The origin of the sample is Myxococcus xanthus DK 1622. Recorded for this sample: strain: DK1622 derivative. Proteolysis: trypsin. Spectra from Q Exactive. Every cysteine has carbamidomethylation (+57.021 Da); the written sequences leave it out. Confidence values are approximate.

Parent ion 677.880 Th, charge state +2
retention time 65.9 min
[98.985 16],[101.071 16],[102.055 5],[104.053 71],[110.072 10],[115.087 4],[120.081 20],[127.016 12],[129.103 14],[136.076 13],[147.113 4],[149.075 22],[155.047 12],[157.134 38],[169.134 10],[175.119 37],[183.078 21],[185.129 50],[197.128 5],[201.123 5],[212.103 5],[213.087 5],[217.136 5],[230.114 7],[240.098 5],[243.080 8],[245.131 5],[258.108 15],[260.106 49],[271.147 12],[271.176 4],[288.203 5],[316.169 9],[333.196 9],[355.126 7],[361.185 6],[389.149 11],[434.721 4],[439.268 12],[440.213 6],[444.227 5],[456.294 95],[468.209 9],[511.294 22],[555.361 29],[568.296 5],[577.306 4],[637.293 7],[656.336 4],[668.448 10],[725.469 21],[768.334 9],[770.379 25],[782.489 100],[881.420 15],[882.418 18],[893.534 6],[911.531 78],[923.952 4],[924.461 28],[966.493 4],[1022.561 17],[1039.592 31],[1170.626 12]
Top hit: ALMQEGGLVPAIR, 0.99
Explained intensity: 69%; Backbone bonds with an ion: 10 of 12; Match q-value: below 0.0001; Protein match: Aconitate hydratase A (MXAN_1282, Q1DCT4); Location: 632-644; Observed mass: 1353.745 Da; Residues whose order the peaks leave open: A1-L2, P10-A11
Assignments: 101.07 = imm. Q; 102.06 = imm. E; 104.05 = imm. M; 157.13 = a2; 169.13 = int VP-CO; 175.12 = y1; 185.13 = b2; 197.13 = int VP; 217.14 = int LM-CO; 230.11 = int QE-CO; 240.10 = int QE-H2O; 245.13 = int LM; 258.11 = int QE; 260.11 = int MQ; 271.18 = y2-NH3; 288.20 = y2; 316.17 = b3; 389.15 = int MQE; 439.27 = y4-NH3; 444.23 = b4; 456.29 = y4; 511.29 = y10-H2O++; 555.36 = y5; 577.31 = y11-NH3++; 668.45 = y6; 725.47 = y7; 782.49 = y8; 911.53 = y9; 1022.56 = y10-NH3; 1039.59 = y10; 1170.63 = y11